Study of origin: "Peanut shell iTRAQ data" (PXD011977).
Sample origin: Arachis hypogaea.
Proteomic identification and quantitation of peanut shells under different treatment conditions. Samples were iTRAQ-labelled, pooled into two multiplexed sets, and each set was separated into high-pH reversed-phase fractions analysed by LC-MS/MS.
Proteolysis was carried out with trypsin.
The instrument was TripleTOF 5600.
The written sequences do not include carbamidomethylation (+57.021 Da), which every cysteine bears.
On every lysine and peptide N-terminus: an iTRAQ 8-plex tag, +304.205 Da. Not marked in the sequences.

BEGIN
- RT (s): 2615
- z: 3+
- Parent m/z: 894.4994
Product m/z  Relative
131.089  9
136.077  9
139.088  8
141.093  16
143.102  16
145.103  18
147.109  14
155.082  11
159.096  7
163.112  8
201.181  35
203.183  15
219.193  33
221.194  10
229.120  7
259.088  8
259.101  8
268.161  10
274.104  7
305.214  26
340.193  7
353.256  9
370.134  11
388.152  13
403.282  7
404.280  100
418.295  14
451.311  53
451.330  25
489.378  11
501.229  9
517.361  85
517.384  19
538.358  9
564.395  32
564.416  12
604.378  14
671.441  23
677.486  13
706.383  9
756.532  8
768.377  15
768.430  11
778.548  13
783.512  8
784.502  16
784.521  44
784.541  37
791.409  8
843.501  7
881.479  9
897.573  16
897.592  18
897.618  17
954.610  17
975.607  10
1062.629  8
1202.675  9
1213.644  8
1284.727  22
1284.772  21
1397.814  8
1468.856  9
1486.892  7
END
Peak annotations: 451.311 [y1], 564.395 [y2], 677.486 [y3], 778.548 [y4], 1213.644 [y8], 404.280 [b1], 517.361 [b2], 671.441 [b4], 784.521 [b5], 897.618 [b6], 954.610 [b7], 1284.727 [b11], 1397.814 [b12], 1468.856 [b13], 975.607 [y6-CH4SO], 1062.629 [y7-CH4SO], 489.378 [a2], 756.532 [a5], 155.082 [internal-PG], 229.120 [internal-DL], 268.161 [internal-LPG], 274.104 [internal-SAD], 305.214 [cleaved tag]
Hits:
- VLPGLIGGSADLASSNM[Oxidation]TLLK, 0.60
- VLPGLLGGSADLASSNM[Oxidation]TLLK, 0.35
These differ only by I and L, which have the same mass.
Precursor neutral mass: 2680.476 Da